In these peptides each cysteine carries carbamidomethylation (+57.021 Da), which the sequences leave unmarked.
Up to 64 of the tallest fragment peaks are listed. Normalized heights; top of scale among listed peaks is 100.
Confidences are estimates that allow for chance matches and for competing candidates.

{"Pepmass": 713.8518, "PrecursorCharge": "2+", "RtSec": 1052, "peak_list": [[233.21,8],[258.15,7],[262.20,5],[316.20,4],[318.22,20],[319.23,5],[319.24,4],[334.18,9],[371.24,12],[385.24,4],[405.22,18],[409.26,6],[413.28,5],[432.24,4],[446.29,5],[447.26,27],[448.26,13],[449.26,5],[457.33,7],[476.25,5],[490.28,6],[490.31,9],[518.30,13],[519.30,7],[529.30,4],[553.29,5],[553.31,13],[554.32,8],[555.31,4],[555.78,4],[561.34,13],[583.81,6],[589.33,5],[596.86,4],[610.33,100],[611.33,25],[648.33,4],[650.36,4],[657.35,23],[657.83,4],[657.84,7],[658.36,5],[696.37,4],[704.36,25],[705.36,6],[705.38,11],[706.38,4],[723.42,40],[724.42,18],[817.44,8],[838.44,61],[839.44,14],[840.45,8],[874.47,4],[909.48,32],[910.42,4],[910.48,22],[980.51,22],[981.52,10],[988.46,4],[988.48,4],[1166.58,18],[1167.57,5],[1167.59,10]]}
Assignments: y6 = 610.33, y8 = 838.44, y7 = 723.42, y9 = 909.48, b4 = 447.26, b7 = 704.36, y6 M+1 = 611.33, y13 2+ = 657.35, y10 = 980.51, b3 = 318.22, y7 M+1 = 724.42, y12 = 1166.58, y8 M+1 = 839.44, a6 = 561.34, b5 = 518.30, y5 = 553.31, y10 M+1 = 981.52, a5 = 490.31, b8 = 817.44, a2 = 233.21, y12 2+ = 583.81, y3 = 409.26, b6 = 589.33, y12 M+1 = 1167.57, y9 M+1 = 910.42, b9 = 874.47
First choice: LFGEAADIGGSSFR (99%)
Elemental formula: C63H95N17O21
Theoretical neutral mass: 1425.6888 Da
Matched intensity: 68%
Source protein: Vacuolar protein sorting/targeting protein VPS10 (PEP1, P32319)
Residues: 1221-1234
Taxon: Saccharomyces cerevisiae
Observed mass: 1425.689 Da
Residues whose order the peaks leave open: G10-S11, S12-R14

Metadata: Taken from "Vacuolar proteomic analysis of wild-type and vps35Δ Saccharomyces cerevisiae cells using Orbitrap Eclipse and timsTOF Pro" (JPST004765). The sample under study is from Saccharomyces cerevisiae. Sample conditions: strain: BY4741; material: isolated vacuoles; genotype: vps35 deletion; time: stationary phase. Proteolysis: trypsin. Fragments were measured at unit resolution, so match them within 0.5 m/z.